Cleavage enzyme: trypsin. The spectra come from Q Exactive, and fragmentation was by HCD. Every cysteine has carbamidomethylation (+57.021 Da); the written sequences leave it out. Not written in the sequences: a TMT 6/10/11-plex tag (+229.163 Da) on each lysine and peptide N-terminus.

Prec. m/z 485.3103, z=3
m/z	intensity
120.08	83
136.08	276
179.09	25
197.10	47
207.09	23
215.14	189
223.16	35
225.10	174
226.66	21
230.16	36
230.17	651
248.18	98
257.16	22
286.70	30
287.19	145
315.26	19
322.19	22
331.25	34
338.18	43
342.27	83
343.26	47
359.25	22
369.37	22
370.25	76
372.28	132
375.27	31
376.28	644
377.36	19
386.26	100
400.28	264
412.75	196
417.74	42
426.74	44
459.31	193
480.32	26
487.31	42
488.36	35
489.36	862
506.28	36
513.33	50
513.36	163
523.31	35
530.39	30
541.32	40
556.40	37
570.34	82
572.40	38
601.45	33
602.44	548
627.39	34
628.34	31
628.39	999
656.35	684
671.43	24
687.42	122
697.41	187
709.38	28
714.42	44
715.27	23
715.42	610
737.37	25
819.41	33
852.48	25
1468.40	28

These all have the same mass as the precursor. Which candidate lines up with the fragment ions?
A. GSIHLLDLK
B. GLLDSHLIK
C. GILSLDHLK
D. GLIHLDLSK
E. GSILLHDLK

Option B. Match counts for b and y ions: 4 for A, 11 for B, 5 for C, 4 for D and 4 for E.

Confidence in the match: very strong, 99%
Fragment assignments: 628.39: b4, 489.36: y2, 230.17: whole tag, 376.28: y1, 715.42: b5, 602.44: y3, 400.28: b2, 697.41: b5-H2O, 225.10: int(SH), 513.36: b3, 287.19: b1, 372.28: a2, 687.42: a5, 370.25: y4++, 197.10: int(SH-CO), 426.74: b6++, 338.18: int(SHL), 417.74: b6-H2O++, 852.48: b6, 207.09: int(SH-H2O), 359.25: y1-NH3